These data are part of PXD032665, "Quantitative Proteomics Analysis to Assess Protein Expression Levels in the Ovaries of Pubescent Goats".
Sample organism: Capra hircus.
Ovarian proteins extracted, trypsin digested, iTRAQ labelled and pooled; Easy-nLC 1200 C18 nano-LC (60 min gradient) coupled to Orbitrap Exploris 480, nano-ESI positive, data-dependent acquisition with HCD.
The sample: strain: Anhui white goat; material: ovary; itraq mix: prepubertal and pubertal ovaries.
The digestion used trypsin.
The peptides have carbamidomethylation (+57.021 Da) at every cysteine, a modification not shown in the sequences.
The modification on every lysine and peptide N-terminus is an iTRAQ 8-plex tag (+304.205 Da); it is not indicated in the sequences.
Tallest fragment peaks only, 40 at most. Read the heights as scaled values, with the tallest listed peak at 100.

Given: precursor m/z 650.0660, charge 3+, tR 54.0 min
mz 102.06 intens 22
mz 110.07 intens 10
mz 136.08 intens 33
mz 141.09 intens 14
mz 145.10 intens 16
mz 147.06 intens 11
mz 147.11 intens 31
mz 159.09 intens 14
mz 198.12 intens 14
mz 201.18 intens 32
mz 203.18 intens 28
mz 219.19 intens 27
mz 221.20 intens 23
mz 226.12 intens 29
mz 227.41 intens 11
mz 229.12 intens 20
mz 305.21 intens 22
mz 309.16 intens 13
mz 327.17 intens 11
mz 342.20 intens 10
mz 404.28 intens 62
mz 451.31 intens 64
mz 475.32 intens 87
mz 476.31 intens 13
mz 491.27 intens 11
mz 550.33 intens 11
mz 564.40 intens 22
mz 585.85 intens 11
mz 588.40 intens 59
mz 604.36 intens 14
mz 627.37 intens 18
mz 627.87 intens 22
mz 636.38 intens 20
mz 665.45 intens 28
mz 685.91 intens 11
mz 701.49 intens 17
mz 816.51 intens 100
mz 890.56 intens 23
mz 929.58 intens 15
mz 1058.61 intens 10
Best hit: VAILDIEPQTLK (0.99)
Elemental formula: C75[13C]14H154N20[15N]2O25 | Monoisotopic mass: 1947.1866 Da | Precursor error: -5.3 ppm | Organism: Capra hircus | Measured neutral mass: 1947.176 Da | Stretches of unproven order: P8-Q9
Assignments:
451.31,y1
564.40,y2
665.45,y3
890.56,y5
404.28,b1
475.32,b2
588.40,b3
701.49,b4
816.51,b5
929.58,b6
1058.61,b7
198.12,internal-PQ-CO
226.12,internal-PQ
327.17,internal-PQT
342.20,internal-ILD
102.06,Imm-E